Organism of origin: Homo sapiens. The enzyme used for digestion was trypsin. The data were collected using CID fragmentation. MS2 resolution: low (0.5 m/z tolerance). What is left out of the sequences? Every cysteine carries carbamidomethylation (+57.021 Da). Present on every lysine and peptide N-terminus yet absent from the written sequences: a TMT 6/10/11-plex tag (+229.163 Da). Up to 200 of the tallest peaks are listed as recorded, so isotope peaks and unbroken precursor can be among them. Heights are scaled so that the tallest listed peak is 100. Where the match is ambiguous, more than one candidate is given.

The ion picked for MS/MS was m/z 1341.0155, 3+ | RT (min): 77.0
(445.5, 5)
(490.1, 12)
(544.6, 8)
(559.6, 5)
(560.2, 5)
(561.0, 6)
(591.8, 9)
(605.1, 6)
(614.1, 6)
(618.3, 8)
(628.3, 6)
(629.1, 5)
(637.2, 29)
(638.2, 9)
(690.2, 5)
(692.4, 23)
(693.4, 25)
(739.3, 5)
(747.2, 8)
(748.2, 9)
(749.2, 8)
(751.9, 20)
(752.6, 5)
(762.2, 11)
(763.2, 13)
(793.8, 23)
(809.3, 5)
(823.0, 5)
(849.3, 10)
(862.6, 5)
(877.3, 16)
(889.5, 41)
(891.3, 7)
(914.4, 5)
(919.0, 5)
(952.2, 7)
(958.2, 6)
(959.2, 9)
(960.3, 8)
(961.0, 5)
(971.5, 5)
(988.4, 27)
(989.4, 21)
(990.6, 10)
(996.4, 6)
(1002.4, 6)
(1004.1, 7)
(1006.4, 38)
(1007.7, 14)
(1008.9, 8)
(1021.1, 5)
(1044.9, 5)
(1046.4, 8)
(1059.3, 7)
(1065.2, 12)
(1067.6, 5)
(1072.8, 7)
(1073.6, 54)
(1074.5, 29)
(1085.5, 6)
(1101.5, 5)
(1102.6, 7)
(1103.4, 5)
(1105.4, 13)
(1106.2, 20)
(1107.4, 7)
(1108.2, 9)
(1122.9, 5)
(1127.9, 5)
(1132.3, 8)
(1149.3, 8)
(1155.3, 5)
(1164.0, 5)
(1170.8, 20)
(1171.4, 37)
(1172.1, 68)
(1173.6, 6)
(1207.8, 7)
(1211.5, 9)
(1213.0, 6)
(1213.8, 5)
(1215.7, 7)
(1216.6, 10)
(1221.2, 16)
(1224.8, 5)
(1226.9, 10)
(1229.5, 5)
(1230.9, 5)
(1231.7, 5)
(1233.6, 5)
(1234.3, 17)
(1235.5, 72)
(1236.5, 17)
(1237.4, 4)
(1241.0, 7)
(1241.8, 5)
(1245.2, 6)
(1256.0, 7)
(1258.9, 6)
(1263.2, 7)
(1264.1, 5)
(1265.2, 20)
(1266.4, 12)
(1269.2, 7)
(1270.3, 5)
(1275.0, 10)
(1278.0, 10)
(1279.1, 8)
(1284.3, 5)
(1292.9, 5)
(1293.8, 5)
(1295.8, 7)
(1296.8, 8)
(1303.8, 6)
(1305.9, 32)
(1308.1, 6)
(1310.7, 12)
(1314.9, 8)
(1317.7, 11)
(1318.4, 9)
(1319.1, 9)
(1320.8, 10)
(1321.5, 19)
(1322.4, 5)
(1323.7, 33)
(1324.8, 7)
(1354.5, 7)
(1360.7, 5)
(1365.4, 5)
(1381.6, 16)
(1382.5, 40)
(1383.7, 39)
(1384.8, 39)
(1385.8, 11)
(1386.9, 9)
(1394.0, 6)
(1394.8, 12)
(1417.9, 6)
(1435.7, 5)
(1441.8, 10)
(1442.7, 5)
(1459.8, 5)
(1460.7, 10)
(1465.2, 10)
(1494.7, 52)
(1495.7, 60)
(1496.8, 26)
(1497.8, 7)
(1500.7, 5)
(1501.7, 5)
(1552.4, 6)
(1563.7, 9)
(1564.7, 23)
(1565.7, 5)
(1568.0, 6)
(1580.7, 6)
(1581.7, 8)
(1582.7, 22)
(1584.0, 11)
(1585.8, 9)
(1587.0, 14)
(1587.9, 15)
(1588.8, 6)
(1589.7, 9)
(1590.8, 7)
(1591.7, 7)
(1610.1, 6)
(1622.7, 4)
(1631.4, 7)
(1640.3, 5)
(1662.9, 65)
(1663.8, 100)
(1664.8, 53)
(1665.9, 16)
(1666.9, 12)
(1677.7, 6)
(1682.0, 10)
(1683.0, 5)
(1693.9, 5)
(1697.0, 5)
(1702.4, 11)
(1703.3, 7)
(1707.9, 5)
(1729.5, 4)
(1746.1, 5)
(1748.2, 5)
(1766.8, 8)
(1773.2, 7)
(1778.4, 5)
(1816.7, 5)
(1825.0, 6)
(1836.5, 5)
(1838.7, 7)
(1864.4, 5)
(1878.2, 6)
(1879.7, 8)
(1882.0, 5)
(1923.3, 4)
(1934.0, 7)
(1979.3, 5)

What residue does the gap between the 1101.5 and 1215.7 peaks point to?
The residue mass of asparagine (N) is 114.0, which matches the gap of 114.2.

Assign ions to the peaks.
- y2 or b2, 490.1
- y3, 637.2
- y3 iso1, 638.2
- y10++, 692.4
- b4 or b10++, 748.2
- b5, 877.3
- y5, 889.5
- y6 or b6-H2O, 988.4
- b6, 1006.4
- y7, 1101.5
- b7, 1105.4
- y19++, 1171.4
- y8, 1215.7
- b8-H2O, 1216.6
- b21-H2O++, 1310.7
- y22++, 1320.8
- b9, 1381.6
- b24++, 1460.7
- b10, 1494.7
- b10 iso1, 1495.7
- b11-H2O or y26-H2O++, 1563.7
- b11, 1581.7
- y12, 1585.8
- b12-H2O, 1662.9
- y29++ or b29++, 1766.8

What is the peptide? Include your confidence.
IFEEEEVEFISVPVPEFADSDPANIVHDFNK
Assignment confidence: 99%

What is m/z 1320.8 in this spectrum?
m/z 1320.8 is assigned as y22++, that is, the last 22 residues (ISVPVPEFADSDPANIVHDFNK), charge 2+.

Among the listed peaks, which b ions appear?
b5, b6, b7, b9, b10, b11 and b24.

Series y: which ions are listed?
y3, y5, y7, y8, y10, y12, y19 and y22.